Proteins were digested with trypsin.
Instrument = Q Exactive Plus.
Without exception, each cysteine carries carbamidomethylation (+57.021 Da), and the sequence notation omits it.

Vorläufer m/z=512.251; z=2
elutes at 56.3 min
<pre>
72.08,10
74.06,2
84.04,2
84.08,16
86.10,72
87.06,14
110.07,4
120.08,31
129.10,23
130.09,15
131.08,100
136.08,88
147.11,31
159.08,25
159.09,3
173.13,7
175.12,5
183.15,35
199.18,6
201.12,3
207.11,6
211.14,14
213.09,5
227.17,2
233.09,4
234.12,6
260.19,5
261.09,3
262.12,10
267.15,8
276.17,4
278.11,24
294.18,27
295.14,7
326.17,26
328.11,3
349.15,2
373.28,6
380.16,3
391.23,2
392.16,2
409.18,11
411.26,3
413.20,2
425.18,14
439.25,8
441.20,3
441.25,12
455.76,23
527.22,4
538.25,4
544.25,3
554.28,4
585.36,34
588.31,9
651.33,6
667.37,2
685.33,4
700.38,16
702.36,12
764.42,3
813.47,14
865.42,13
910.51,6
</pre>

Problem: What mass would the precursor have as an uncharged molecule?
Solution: 1022.487 Da. Working: subtract the proton mass 1.00728 from the m/z, then multiply by 2.

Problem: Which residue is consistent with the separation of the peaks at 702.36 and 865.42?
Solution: Gap 163.06: tyrosine (Y), residue mass 163.06.

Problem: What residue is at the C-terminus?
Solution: K, that is, lysine.

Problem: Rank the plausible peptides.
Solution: SAYNFFFK (very high)

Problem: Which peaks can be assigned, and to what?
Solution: 131.08 [a2], 136.08 [immonium Y], 120.08 [immonium F], 147.11 [y1], 294.18 [y2], 159.08 [b2], 278.11 [int YN], 129.10 [y1-H2O], 84.08 [immonium K-NH3], 130.09 [y1-NH3], 425.18 [int YNF], 87.06 [immonium N], 865.42 [y6], 441.25 [y3], 702.36 [y5], 409.18 [int NFF], 262.12 [int NF], 588.31 [y4], 267.15 [int FF-CO], 295.14 [int FF], 234.12 [int NF-CO], 685.33 [y5-NH3], 276.17 [y2-H2O], 349.15 [int AYN]

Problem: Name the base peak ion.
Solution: It is a2 at m/z 131.08: the first 2 residues (SA), charge 1+, minus CO.

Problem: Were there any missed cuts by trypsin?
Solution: There are none.